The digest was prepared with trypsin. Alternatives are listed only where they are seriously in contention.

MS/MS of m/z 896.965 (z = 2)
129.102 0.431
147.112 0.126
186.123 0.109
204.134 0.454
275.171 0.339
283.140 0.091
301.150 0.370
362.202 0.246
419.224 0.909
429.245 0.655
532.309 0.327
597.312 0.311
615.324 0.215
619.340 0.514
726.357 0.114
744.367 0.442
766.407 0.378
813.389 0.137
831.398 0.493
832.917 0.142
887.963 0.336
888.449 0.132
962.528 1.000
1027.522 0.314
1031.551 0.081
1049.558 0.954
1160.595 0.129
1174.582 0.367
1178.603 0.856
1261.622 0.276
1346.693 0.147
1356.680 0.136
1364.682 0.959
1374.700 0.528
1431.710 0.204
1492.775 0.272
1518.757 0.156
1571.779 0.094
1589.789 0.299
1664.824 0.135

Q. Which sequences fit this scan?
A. KGDKWESPVFSIGSAGK
Probability: 0.99

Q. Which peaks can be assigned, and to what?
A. 962.528 = y10, 1364.682 = y13, 1049.558 = y11, 419.224 = y5, 1178.603 = y12, 429.245 = b4, 1374.700 = b12, 619.340 = y7, 831.398 = b7, 204.134 = y2, 744.367 = b6, 129.102 = y1-H2O, 766.407 = y8, 301.150 = b3, 1174.582 = b10, 275.171 = y3, 887.963 = prec-H2O 2+, 532.309 = y6, 1027.522 = b9, 597.312 = b5-H2O, 1589.789 = b15, 1261.622 = b11, 1492.775 = y14, 362.202 = y4, 615.324 = b5, 1518.757 = b14, 832.917 = y16 2+, 813.389 = b7-H2O, 1356.680 = b12-H2O, 1664.824 = y16, 888.449 = prec-NH3 2+, 1160.595 = y12-H2O, 147.112 = y1, 726.357 = b6-H2O, 186.123 = b2, 1571.779 = b15-H2O, 283.140 = b3-H2O, 1031.551 = y11-H2O